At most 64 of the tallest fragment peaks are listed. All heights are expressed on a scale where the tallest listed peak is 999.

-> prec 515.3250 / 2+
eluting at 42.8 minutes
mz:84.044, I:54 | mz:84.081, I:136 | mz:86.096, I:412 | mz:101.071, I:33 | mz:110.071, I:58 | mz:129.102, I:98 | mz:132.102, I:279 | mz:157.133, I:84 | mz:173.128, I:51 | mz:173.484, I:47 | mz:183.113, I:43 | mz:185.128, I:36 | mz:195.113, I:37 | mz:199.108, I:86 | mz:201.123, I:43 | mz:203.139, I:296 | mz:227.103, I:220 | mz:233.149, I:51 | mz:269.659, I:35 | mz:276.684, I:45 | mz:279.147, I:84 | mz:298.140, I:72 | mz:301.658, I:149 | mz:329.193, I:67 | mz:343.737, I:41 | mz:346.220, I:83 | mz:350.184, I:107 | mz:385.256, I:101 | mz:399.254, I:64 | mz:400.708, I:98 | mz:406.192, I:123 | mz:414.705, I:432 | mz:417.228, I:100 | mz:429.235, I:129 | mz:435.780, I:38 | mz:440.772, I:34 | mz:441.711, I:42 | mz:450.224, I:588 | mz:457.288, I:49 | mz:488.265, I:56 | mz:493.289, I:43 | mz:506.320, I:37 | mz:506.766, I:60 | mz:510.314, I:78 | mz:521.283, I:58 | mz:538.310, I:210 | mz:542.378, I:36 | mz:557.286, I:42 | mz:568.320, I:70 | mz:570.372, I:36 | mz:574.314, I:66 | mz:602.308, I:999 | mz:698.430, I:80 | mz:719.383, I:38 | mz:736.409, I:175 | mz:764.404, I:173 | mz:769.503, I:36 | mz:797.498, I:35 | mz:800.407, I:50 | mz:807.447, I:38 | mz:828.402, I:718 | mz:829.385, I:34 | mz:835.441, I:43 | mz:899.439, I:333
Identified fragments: 132.102 -> y1 +L; 233.149 -> y2 +T; 329.193 -> b3 +RTA; 457.288 -> b4 +K; 570.372 -> b5 +L; 698.430 -> b6 +Q; 797.498 -> b7 +V; 399.254 -> b7++; 276.684 -> b5-H2O++; 440.772 -> b8-H2O++; 542.378 -> a5; 769.503 -> a7; 506.320 -> p-H2O++; 84.044 -> Q-NH3 immonium; 84.081 -> K-NH3 immonium; 86.096 -> L/I immonium; 101.071 -> Q immonium
First choice: RTAKLQVTL
P(correct): 90%
Mods: none | Formula: C45H84N14O13 | Theoretical neutral mass: 1028.6342 Da | Intensity explained: 18% | Bonds covered: 6 of 8 | Protein match: Vezatin (VEZT, Q9HBM0) | Protein's organism: Homo sapiens | Observed mass: 1028.635 Da | Order not fixed by the main ion series: R1-A3
Another precursor seems to contribute: RLM[+15.9949]ANPEAL, 2+, precursor 515.77. Ions: 203.139 -> y2; 417.228 -> b3; 429.235 -> y4; 488.265 -> b4; 602.308 -> b5; 828.402 -> b7; 899.439 -> b8

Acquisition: The sample was sourced from Homo sapiens. Sample conditions: run type: fraction series; strain: SK-N-MC expressing HLA-A*02:01; material: cells; health: Ewing sarcoma; treatment: interferon gamma; dose: 100 IU/mL; time: 24 h; extract: HLA class I peptides (bb7.2 immunoprecipitation); fraction: 9. Peptides analyzed as is, no protease digest. Spectra were acquired by HCD fragmentation; the instrument was Orbitrap Fusion.